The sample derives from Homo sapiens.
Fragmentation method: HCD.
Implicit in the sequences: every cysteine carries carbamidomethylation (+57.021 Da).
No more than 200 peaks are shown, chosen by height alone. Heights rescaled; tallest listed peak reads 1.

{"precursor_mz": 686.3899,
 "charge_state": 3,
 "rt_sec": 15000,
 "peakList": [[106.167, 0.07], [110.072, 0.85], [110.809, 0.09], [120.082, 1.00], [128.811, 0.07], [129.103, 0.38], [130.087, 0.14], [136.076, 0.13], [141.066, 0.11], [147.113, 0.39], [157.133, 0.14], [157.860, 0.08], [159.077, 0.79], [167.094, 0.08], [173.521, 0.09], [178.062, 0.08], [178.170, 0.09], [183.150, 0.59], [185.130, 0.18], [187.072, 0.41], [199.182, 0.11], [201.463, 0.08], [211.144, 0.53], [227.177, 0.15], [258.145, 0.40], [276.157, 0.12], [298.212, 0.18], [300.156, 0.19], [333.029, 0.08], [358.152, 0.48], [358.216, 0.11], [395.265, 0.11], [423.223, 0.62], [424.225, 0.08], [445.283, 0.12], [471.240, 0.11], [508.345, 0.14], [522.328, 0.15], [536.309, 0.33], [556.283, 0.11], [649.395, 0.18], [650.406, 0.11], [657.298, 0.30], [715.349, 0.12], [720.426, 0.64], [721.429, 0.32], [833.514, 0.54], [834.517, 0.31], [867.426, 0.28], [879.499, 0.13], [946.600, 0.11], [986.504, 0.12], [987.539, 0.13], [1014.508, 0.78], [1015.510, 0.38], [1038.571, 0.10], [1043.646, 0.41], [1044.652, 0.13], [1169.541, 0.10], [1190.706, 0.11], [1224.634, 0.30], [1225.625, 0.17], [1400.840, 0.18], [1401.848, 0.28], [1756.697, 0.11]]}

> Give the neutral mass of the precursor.
Computed: 2056.148 Da. Method: (m/z − 1.00728) × 3.

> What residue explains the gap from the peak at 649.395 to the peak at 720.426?
A residue mass of 71.037, that of alanine (A), matches the observed gap of 71.031.

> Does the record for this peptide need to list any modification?
No modification to report.

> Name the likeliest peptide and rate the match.
DAIYGHPLFPLLALIFEK
Confidence: 99%

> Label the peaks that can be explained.
147.11 is y1, 276.16 is y2, 423.22 is y3, 536.31 is y4, 649.40 is y5, 720.43 is y6, 833.51 is y7, 946.60 is y8, 1043.65 is y9, 522.33 is y9++, 1190.71 is y10, 1400.84 is y12, 879.50 is y15++, 187.07 is b2, 300.16 is b3, 657.30 is b6, 867.43 is b8, 1014.51 is b9, 556.28 is b10++, 1224.63 is b11, 129.10 is y1-H2O, 130.09 is y1-NH3, 258.15 is y2-H2O, 159.08 is a2, 986.50 is a9, 157.13 is int(AI-CO), 183.15 is int(PL-CO), 185.13 is int(AI), 199.18 is int(LL-CO), 211.14 is int(PL), 227.18 is int(LL), 298.21 is int(LLA), 358.15 is int(YGH), 395.27 is int(PLLA), 445.28 is int(ALIF), 508.35 is int(PLLAL), 110.07 is immonium H, 120.08 is immonium F, 136.08 is immonium Y, 424.23 is y3 13C, 721.43 is y6 13C, 834.52 is y7 13C, 1015.51 is b9 13C, 1044.65 is y9 13C, 1401.85 is y12 13C